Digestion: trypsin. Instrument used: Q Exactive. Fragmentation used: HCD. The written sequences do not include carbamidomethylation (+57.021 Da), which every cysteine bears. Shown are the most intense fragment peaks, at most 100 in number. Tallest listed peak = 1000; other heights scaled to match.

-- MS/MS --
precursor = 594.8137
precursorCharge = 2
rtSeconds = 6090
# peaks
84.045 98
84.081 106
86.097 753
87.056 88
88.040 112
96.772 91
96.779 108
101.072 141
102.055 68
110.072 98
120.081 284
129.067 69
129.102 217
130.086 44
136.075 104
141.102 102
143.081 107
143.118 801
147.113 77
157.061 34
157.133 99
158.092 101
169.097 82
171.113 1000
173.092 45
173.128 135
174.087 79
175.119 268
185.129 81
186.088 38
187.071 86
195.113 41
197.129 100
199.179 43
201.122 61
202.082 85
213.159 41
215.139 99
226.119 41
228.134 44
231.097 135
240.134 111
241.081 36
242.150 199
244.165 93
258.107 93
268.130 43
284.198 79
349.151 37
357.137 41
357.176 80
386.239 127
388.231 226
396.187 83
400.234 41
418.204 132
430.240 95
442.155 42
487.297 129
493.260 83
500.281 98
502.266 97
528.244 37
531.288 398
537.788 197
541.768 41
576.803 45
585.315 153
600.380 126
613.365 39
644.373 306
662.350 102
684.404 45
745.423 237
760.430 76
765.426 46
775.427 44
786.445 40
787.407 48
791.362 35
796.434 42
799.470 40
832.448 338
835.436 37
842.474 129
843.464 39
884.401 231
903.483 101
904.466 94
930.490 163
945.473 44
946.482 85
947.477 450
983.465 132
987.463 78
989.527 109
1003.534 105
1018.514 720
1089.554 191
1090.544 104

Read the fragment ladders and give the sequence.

The precursor is at m/z 594.8137, its charge is 2+, and its neutral mass is 1187.613 Da.

Reading from the C-terminal end, the y series starts at water plus a proton (19.018):
y1 175.119: +156.101 = R
y3 418.204: +243.085 = a gap (could be D + Q, or E + N, or G + W, in either order)
y4 531.288: +113.084 = L/I
y5 644.373: +113.085 = L/I
y6 745.423: +101.050 = T
y7 832.448: +87.025 = S
y8 947.477: +115.029 = D
y9 1018.514: +71.037 = A
y10 1089.554: +71.040 = A
Subtracting the last y ion from MH+: 99.07 = V

b ions, from the N-terminus, starting at a proton (1.007):
b2 171.113: +170.106 = a gap (could be A + V, or G + L/I, in either order)
b3 242.150: +71.037 = A
b4 357.176: +115.026 = D

Partial sequence: VAADSTLL<243.085>R. I and L are not distinguished.

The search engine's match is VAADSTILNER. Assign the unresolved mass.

NE weighs 243.086, for the gap of 243.085.
The peptide's calculated mass is 1187.615 Da.

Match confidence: near certain, 99%
Annotation: y1 at 175.119, y3 at 418.204, y4 at 531.288, y5 at 644.373, y6 at 745.423, y7 at 832.448, y8 at 947.477, y9 at 1018.514, y10 at 1089.554, b2 at 171.113, b3 at 242.150, b4 at 357.176, y1-NH3 at 158.092, a2 at 143.118, AA internal at 143.081, AD internal at 187.071, TI-H2O internal at 197.129, TI internal at 215.139, LN internal at 228.134, AAD internal at 258.107, immonium E-H2O at 84.045, immonium L/I at 86.097, immonium N at 87.056, immonium D at 88.040, immonium E at 102.055